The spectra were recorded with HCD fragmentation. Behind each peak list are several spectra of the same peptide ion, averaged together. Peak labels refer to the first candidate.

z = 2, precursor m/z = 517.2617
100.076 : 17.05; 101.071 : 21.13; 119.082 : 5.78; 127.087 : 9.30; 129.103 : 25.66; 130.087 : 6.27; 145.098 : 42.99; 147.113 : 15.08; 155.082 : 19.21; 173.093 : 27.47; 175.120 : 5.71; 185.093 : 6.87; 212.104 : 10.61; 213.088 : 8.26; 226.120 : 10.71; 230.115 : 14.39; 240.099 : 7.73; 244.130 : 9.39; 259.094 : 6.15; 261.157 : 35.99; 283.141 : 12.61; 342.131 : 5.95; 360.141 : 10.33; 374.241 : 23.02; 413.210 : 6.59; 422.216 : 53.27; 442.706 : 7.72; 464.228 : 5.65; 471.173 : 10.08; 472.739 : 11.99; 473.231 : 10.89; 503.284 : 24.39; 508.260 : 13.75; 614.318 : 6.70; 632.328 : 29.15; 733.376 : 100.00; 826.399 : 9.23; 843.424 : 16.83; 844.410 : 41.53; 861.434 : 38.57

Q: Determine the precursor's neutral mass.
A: It is 1032.509 Da, since (m/z − 1.00728) × 2 gives that value.

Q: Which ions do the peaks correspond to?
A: 733.376 y6; 422.216 y7-H2O²⁺; 145.098 a2; 844.410 y7-NH3; 861.434 y7; 261.157 y2; 632.328 y5; 173.093 b2; 129.103 y1-H2O; 503.284 y4; 374.241 y3; 101.071 imm Q; 155.082 b2-H2O; 843.424 y7-H2O; 147.113 y1; 230.115 internal-TQ; 508.260 precursor-H2O²⁺; 283.141 b3-H2O; 472.739 y8-H2O²⁺; 473.231 y8-NH3²⁺; 212.104 internal-TQ-H2O; 360.141 internal-TEE; 244.130 y2-NH3; 614.318 y5-H2O; 130.087 y1-NH3; 259.094 internal-EE; 342.131 internal-TEE-H2O

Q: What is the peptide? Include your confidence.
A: ATQTEELNK [secure, 99%]

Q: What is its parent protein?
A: Keratin, type I cuticular Ha4 (KRT34, O76011), residues 248 to 256; the same sequence is also encoded elsewhere (other genes: 2).

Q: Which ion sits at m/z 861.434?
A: mz=861.434; ion=y7; description=the last 7 residues (QTEELNK), charge 1+

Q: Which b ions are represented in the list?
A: b2.